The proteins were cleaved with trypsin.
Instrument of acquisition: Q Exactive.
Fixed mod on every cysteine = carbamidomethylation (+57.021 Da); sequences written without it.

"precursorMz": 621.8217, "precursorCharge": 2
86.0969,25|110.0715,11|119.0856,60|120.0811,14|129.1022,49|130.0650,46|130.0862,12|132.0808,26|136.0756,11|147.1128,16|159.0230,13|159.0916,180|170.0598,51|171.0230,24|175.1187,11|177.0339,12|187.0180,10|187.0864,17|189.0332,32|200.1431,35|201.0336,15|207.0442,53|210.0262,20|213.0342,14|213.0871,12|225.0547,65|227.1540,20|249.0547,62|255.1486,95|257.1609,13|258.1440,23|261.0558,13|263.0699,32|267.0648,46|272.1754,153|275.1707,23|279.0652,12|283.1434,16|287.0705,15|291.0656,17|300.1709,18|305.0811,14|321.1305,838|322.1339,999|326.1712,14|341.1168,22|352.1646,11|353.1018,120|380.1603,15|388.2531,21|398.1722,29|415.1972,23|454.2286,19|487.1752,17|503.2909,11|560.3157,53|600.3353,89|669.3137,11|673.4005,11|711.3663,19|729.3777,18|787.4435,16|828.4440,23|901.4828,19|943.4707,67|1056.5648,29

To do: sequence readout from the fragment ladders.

Neutral precursor mass: 1241.629 Da, from m/z 621.8217 at charge 2+.

The y series goes from the C-terminus, and its starting value is water plus a proton (19.018):
y1 147.1128: +128.0950 = K
y2 275.1707: +128.0579 = Q
y3 388.2531: +113.0824 = L/I
y5 600.3353: +212.0822 = a gap consistent with D + P
y6 729.3777: +129.0424 = E
y7 828.4440: +99.0663 = V
y8 943.4707: +115.0267 = D
y9 1056.5648: +113.0941 = L/I
Gap from the last y ion to MH+: 186.07 = W

Starting from a proton (1.007), the b series reads from the N-terminus:
b2 300.1709: +299.1636 = a gap consistent with L/I + W
b3 415.1972: +115.0263 = D

Partial sequence: WLDVE<212.0822>LQK. Each L may be isoleucine.

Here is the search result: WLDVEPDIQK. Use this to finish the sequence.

The gap of 212.0822 is PD, calculated 212.080.
Total: 1241.629 Da calculated, 1241.629 Da from the precursor.

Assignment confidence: very strong, 99%
Assigned peaks:
159.0916 W immonium
272.1754 a2
600.3353 y5
943.4707 y8
129.1022 y1-H2O
1056.5648 y9
86.0969 L/I immonium
828.4440 y7
275.1707 y2
258.1440 y2-NH3
415.1972 b3
388.2531 y3
711.3663 y6-H2O
729.3777 y6
300.1709 b2
147.1128 y1
257.1609 y2-H2O
130.0862 y1-NH3